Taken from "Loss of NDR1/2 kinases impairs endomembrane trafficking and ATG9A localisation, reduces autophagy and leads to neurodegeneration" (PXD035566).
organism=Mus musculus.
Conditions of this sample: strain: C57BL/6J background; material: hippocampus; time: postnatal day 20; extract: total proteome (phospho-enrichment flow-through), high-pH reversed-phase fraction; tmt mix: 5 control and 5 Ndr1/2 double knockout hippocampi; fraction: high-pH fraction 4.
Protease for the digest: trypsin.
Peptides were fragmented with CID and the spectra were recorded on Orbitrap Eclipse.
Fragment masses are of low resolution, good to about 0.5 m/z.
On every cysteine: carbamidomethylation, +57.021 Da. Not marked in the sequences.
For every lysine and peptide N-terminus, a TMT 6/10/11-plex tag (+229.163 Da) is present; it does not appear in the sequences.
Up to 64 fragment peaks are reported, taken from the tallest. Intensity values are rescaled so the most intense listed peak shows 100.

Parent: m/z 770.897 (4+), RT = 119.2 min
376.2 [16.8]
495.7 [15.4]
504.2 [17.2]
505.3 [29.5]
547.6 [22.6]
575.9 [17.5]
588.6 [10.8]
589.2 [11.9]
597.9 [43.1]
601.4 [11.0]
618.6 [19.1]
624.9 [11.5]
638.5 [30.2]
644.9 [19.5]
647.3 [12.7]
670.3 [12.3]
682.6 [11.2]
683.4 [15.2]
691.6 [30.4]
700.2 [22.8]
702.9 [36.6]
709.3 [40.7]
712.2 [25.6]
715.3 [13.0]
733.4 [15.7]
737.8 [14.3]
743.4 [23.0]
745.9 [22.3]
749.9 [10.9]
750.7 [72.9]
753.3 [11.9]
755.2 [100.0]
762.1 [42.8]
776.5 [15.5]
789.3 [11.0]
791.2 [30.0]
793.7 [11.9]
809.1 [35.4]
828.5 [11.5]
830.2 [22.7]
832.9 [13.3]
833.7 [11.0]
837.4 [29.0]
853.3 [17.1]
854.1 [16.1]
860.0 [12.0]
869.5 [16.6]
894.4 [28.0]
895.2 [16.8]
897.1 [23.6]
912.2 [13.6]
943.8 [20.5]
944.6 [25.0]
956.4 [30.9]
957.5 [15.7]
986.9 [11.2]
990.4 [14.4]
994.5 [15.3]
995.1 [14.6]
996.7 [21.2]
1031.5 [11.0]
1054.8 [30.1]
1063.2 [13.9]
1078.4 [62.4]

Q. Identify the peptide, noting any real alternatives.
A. ELENLQHTVEELQAQVHSM(+15.99)DGAK - secure, 99%

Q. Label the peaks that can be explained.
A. {"y1+": 376.2, "y3+": 504.2, "y6+": 853.3, "y7+": 990.4, "y13++": 830.2, "y14++": 894.4, "y16++": 994.5, "y17++": 1063.2, "b4+": 715.3, "b5+": 828.5, "b6+": 956.4, "b8++": 597.9, "b9++": 647.3, "b10++": 712.2, "b11++": 776.5, "b12++": 832.9, "b13++": 897.1, "b15++": 996.7, "b3+ or y4-H2O+": 601.4, "y11++ or y17+++": 709.3, "b6+ iso1": 957.5}

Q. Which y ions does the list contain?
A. y1, y3, y6, y7, y13, y14, y16 and y17.

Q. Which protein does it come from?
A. GRIP1-associated protein 1 (Gripap1, Q8VD04), residues 465 to 487.

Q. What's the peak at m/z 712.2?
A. Peak m/z 712.2 -> b10++: the first 10 residues (ELENLQHTVE), charge 2+.

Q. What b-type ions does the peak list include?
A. b4, b5, b6, b8, b9, b10, b11, b12, b13 and b15.